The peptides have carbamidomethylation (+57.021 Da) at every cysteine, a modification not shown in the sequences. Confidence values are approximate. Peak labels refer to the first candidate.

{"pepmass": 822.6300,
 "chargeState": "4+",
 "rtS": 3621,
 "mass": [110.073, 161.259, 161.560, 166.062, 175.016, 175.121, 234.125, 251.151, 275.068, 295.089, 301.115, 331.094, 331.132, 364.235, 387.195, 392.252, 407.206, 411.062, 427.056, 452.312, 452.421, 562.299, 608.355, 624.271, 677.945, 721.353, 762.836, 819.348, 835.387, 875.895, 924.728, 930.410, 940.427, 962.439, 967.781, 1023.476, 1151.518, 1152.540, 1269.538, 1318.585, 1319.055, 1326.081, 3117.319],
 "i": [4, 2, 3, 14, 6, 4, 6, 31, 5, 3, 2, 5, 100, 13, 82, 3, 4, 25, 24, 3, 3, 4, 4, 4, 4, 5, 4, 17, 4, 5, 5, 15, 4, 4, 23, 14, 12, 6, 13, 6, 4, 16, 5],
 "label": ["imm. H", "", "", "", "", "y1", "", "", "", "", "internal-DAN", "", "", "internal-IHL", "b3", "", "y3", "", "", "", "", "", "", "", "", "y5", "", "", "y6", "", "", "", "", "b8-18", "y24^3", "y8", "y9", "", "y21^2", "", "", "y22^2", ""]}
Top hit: EEKIHLDDANESDHFENIQSTNWQTMR
Conf.: 90%
Other contenders: none close
Modifications: none
Theoretical neutral mass: 3286.4585 Da
Precursor mass error: +9.8 ppm
From protein: Glutamate--cysteine ligase catalytic subunit (GCLC, P48506)
Protein positions: 384-410
Taxon: Homo sapiens
Residues the ladder does not order: E1-K3, I4-H5, D7-I18, S20-T21, W23-Q24, T25-M26

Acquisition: Species of origin: Homo sapiens. Spectra were acquired by HCD fragmentation.